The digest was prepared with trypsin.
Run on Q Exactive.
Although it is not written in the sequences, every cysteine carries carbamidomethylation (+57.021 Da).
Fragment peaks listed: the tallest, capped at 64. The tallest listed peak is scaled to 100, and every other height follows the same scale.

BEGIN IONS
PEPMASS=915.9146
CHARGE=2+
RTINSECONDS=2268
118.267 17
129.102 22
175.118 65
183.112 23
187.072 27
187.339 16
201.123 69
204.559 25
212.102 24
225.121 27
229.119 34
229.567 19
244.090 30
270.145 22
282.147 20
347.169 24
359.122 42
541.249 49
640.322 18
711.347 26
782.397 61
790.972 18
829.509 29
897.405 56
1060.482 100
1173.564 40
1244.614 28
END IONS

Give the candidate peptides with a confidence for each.
EVADGDALYDAAVGHGDR (0.99)

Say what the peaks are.
| m/z | ion |
|---|---|
| 175.118 | y1 |
| 347.169 | y3 |
| 541.249 | y5 |
| 640.322 | y6 |
| 711.347 | y7 |
| 782.397 | y8 |
| 897.405 | y9 |
| 1060.482 | y10 |
| 1173.564 | y11 |
| 1244.614 | y12 |
| 229.119 | b2 |
| 282.147 | b3-H2O |
| 201.123 | a2 |
| 187.072 | internal AD |
| 359.122 | internal ADGD |

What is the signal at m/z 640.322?
The identity of the m/z 640.322 peak is y6: the last 6 residues (VGHGDR), charge 1+.

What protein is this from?
Mycocerosate synthase (mas, A0ABD4Q2W2), residues 514 to 531 (other genes whose proteins hold it: 1).

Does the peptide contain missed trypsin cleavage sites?
No missed sites.